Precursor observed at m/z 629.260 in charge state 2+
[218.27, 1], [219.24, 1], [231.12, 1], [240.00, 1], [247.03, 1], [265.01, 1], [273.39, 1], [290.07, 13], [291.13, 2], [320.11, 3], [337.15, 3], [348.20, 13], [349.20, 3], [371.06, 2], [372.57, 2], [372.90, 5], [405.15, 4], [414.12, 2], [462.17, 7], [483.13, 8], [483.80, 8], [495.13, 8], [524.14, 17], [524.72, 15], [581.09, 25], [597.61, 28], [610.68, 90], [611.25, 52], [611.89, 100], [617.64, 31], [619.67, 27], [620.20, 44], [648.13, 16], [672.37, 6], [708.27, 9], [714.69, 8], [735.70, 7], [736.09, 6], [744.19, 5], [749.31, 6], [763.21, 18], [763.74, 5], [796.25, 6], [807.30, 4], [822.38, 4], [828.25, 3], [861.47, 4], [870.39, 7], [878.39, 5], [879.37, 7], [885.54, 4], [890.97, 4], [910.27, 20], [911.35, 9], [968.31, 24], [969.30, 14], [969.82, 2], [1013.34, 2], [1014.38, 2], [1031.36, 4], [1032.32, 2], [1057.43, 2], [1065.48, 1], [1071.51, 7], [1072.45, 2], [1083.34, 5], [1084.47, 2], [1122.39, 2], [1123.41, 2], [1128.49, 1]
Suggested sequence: [Gln->pyro-Glu]-QVHFDGEGDDR
Match confidence: almost certain
Mods: cyclisation to pyroglutamate on the N-terminus | Chemical formula: C52H72N16O21 | Calculated monoisotopic mass: 1256.5058 Da | Bond coverage: 8 of 10 | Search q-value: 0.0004 | Neutral mass: 1256.505 Da | Order not fixed by the main ion series: Q1-V2, G6-E7
Peak assignments: 290.07 is y2, 405.15 is y3, 462.17 is y4, 648.13 is y6, 763.21 is y7, 910.27 is y8, 524.14 is y9^2, 348.20 is b3, 495.13 is b4, 796.25 is b7, 968.31 is b9, 1083.34 is b10, 320.11 is a3, 620.20 is p-18^2, 911.35 is y8 13C, 969.30 is b9 13C, 1084.47 is b10 13C

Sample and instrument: organism=Saccharomyces cerevisiae. Conditions of this sample: material: Rad3-protein A immunoprecipitate (TFIIH) from whole-cell extract; medium: CSM minus leucine; extract: IgG pull-down, TEV elution, trypsin digest. The digest was prepared with trypsin. Acquired on Orbitrap Eclipse. Fragments were measured at unit resolution, so match them within 0.5 m/z.